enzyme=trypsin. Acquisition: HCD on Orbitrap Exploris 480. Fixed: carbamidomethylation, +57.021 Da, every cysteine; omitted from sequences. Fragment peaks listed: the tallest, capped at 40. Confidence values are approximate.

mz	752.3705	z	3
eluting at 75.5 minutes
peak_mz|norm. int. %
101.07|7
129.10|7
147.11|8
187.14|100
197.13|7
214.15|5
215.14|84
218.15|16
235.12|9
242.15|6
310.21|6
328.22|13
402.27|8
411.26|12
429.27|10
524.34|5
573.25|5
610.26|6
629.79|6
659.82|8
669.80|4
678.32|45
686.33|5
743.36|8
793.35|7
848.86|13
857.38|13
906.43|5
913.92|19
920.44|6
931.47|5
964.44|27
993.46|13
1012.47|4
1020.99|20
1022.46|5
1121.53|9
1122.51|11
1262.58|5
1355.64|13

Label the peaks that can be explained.
y(1) 147.11, y(2) 218.15, y(4) 402.27, y(9) 906.43, y(10) 993.46, y(11) 1121.53, y(12)++ 629.79, y(13) 1355.64, y(13)++ 678.32, y(15)++ 793.35, y(16)++ 857.38, y(17)++ 913.92, y(18)++ 964.44, y(19)++ 1020.99, b(2) 215.14, b(3) 328.22, b(4) 429.27, y(1)-H2O 129.10, y(16)-NH3++ 848.86, y(19)-NH3++ 1012.47, b(2)-H2O 197.13, b(3)-H2O 310.21, b(4)-H2O 411.26, b(5)-H2O 524.34, a(2) 187.14, int LQ-CO 214.15, int PH 235.12, int LQ 242.15, imm. Q 101.07

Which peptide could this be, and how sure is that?
* TLLTLQDDPHQSCASADAIAK [99%]

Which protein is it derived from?
MerR family transcriptional regulator (RL4263, Q1MBD1, Rhizobium johnstonii), residues 68 to 88; the same sequence is also encoded elsewhere (other genes: 16).

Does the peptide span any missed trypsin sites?
Zero.

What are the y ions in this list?
y1, y2, y4, y9, y10, y11, y12, y13, y15, y16, y17, y18 and y19.

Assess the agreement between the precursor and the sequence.
Taking 752.3706 as the calculated m/z, the error equals -0.1 ppm.